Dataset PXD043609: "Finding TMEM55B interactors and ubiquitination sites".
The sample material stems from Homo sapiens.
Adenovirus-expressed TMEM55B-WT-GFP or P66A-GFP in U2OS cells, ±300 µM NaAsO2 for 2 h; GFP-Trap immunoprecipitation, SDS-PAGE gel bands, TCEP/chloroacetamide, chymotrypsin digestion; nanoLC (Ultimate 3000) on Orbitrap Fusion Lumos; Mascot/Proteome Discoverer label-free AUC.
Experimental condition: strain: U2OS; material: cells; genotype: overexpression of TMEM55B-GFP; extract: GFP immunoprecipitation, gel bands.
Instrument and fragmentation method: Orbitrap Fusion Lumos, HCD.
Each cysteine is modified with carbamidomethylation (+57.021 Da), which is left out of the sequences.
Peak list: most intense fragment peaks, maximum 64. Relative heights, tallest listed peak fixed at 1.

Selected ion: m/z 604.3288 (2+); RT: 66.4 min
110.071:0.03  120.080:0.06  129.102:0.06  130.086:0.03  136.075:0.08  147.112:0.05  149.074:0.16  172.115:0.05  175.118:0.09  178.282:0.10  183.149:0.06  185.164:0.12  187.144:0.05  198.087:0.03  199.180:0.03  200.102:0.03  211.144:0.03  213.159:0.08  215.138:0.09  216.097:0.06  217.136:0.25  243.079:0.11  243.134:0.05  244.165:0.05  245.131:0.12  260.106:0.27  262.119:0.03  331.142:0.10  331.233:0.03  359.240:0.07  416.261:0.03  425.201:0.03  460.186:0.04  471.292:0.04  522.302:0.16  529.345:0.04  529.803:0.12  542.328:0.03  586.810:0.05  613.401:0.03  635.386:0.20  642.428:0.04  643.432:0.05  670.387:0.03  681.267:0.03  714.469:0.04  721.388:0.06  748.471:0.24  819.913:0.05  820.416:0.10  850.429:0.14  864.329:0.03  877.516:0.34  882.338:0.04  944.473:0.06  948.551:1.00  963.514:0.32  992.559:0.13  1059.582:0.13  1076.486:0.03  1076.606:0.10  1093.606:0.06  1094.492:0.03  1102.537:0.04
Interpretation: MQAELLYALR
Match confidence: 99%
Other contenders: none in contention
Modifications: none
Molecular formula: C54H90N14O15S
Monoisotopic mass: 1206.6431 Da
Mass error: -0.0 ppm
Intensity explained: 51%
Cleavages seen: 8 of 9
Peak identities: y1 175.118, y3 359.240, y4 522.302, y5 635.386, y6 748.471, y7 877.516, y8 948.551, y9 1076.606, b2 260.106, b3 331.142, b4 460.186, y9-NH3 1059.582, y9-H2O++ 529.803, b2-NH3 243.079, int QA 200.102, int EL-CO 215.138, int EL 243.134, imm. Y 136.075